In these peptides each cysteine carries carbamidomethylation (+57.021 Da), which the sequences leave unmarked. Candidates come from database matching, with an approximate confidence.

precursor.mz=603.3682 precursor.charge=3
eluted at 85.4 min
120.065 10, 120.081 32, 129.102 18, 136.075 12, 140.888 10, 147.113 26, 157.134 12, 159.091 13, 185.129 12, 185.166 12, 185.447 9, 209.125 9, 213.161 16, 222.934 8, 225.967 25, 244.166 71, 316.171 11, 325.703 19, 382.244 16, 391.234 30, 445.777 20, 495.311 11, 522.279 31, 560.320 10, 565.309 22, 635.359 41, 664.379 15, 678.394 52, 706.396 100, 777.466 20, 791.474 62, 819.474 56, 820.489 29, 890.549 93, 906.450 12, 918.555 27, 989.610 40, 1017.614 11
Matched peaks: 706.396 y6, 890.549 b8, 244.166 y2, 791.474 b7, 819.474 y7, 678.394 b6, 635.359 y5, 989.610 b9, 120.081 Imm-F, 522.279 y4, 391.234 y3, 918.555 y8, 147.113 y1, 565.309 b5, 445.777 b8 2+, 129.102 y1-H2O, 213.161 internal LV, 185.129 internal LA, 185.166 internal LV-CO, 157.134 internal LA-CO, 1017.614 y9, 316.171 internal AIM, 495.311 b9 2+
Suggested sequence: ILSHNILVVLAIMFPK 0.99
Mods: none
Chemical formula: C87H146N20O19S
Theoretical neutral mass: 1807.0794 Da
Precursor error: +1.9 ppm
Bond coverage: 11 of 15
Protein: Alpha-type globin (SMAX5B_020868, A0EZW6)
Protein positions: 103-118
Stretches of unproven order: I1-N5

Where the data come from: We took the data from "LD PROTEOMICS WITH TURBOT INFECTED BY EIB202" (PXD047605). Source organism: Scophthalmus maximus. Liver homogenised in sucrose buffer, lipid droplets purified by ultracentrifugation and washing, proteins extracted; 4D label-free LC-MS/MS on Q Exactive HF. The protease used was trypsin. MS/MS on Q Exactive HF, fragmentation by HCD.